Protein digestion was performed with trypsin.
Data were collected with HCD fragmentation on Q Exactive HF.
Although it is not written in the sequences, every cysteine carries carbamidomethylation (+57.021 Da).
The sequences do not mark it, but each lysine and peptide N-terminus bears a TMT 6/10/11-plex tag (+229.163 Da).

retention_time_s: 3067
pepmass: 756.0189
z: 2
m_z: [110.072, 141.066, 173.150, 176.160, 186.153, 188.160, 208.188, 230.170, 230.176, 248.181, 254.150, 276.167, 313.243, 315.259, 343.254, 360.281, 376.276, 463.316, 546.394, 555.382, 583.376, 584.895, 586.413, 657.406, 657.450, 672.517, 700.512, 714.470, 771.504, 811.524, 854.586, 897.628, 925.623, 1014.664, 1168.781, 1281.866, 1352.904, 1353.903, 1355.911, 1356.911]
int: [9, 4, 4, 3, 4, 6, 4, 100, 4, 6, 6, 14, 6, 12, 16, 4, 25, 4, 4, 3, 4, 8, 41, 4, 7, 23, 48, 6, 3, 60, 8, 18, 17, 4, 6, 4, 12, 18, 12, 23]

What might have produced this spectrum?
LKPGAPLK (0.90)

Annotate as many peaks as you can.
whole tag	230.170
y6	811.524
b2	700.512
y3	586.413
y1	376.276
a2	672.517
a5	897.628
b5	925.623
b1	343.254
a1	315.259
b4	854.586
y7²⁺	584.895
y4	657.450
y5	714.470
y7	1168.781
internal-KPGA	583.376
b5²⁺	463.316

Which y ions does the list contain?
y1, y3, y4, y5, y6 and y7.